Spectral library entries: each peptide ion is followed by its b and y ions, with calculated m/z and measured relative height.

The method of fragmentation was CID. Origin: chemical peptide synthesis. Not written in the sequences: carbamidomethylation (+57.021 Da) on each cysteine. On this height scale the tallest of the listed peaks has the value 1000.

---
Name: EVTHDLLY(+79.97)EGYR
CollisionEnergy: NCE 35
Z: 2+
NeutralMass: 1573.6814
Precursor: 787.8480
MZ: [330.166, 338.182, 348.172, 395.204, 404.714, 440.684, 467.225, 497.226, 524.246, 526.228, 582.252, 590.750, 619.260, 623.269, 673.792, 695.336, 700.792, 723.327, 767.276, 808.420, 880.360, 993.444, 1051.450, 1108.471, 1180.492, 1237.514, 1245.530, 1346.578, 1400.577]
int: [20, 50, 30, 310, 20, 30, 120, 600, 260, 50, 230, 20, 20, 720, 1000, 280, 130, 220, 880, 190, 610, 550, 80, 590, 90, 30, 70, 30, 40]
annotation: ["b3", "y2", "b6^2+", "y3", "b7^2+", "y6^2+", "b4", "y7^2+", "y4", "b8^2+", "b5", "b9^2+", "b10^2+", "y9^2+", "y10^2+", "b6", "b11^2+", "y11^2+", "y5", "b7", "y6", "y7", "b8", "y8", "b9", "b10", "y9", "y10", "b11"]

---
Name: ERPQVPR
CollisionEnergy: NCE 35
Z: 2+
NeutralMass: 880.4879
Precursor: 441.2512
MZ: [175.119, 272.172, 286.151, 298.679, 354.195, 371.240, 376.730, 499.299, 511.262, 596.352, 610.331, 707.383]
int: [40, 80, 150, 120, 20, 30, 1000, 20, 20, 560, 130, 40]
annotation: ["y1", "y2", "b2", "y5^2+", "b6^2+", "y3", "y6^2+", "y4", "b4", "y5", "b5", "b6"]

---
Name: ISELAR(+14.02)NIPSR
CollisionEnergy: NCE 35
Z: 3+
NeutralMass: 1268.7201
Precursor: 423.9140
MZ: [180.106, 201.123, 330.166, 342.706, 359.204, 378.727, 399.727, 414.246, 443.250, 456.269, 470.788, 472.288, 504.795, 535.309, 578.825, 586.331, 684.404, 798.447]
int: [10, 110, 20, 40, 440, 40, 60, 100, 80, 260, 190, 20, 10, 750, 1000, 220, 10, 40]
annotation: ["y3^2+", "b2", "b3", "b6^2+", "y3", "y6^2+", "b7^2+", "y7^2+", "b4", "b8^2+", "y8^2+", "y4", "b9^2+", "y9^2+", "y10^2+", "y5", "b6", "b7"]